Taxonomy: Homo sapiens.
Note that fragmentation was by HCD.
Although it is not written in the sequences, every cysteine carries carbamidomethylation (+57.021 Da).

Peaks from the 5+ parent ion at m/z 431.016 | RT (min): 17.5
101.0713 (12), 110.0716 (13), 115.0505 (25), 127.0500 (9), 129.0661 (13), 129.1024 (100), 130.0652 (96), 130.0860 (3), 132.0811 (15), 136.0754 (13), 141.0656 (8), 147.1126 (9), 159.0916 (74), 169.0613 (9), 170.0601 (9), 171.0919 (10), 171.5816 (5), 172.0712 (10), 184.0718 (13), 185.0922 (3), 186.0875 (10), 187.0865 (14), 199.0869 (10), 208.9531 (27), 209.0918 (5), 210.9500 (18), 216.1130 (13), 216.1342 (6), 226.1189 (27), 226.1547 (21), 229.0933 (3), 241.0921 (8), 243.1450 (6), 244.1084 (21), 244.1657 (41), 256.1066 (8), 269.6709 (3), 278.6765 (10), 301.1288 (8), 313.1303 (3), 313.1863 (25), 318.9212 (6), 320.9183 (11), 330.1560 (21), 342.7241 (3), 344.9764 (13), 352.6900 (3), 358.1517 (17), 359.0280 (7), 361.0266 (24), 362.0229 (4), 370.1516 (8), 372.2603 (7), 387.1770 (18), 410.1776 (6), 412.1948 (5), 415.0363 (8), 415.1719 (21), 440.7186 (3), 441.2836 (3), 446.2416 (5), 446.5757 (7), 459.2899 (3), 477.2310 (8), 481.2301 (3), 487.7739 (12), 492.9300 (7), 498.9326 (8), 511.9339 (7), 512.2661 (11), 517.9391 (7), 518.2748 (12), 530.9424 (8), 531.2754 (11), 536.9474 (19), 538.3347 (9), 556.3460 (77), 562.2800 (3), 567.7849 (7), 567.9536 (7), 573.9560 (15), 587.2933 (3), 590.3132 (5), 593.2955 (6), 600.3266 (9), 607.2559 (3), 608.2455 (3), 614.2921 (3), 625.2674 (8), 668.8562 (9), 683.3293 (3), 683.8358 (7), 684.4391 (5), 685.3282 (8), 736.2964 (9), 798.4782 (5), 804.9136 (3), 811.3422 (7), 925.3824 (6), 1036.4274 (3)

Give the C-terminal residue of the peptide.
Residue: lysine (K).

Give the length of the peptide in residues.
Number of residues: 21.

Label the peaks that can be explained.
147.1126: y1 +K
244.1657: y2 +P
372.2603: y3 +K
459.2899: y4 +S
556.3460: y5 +P
278.6765: y5++
684.4391: y6 +K
342.7241: y6++
798.4782: y7 +N
600.3266: y10++ +SQW
668.8562: y11++ +H
446.2416: y11+++
498.9326: y13+++ +GT
517.9391: y14+++ +G
804.9136: y15++ +G
536.9474: y15+++
115.0505: b2 +GG
172.0712: b3 +G
358.1517: b4 +W
415.1719: b5 +G
129.1024: y1-H2O
130.0860: y1-NH3
226.1547: y2-H2O
441.2836: y4-H2O
538.3347: y5-H2O
269.6709: y5-H2O++
330.1560: a4
387.1770: a5
301.1288: internal-GGW
313.1863: internal-KPS
101.0713: immonium Q
110.0716: immonium H
159.0916: immonium W
446.5757: y11+++ isotope
518.2748: y14+++ isotope

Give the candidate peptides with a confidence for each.
GGGWGQGGGTHSQWNKPSKPK
Confidence in the match: 99%

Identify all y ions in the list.
y1, y2, y3, y4, y5, y6, y7, y10, y11, y13, y14 and y15.

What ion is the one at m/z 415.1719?
The signal at m/z 415.1719 is annotated b5: the first 5 residues (GGGWG), charge 1+.

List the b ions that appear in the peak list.
b2, b3, b4 and b5.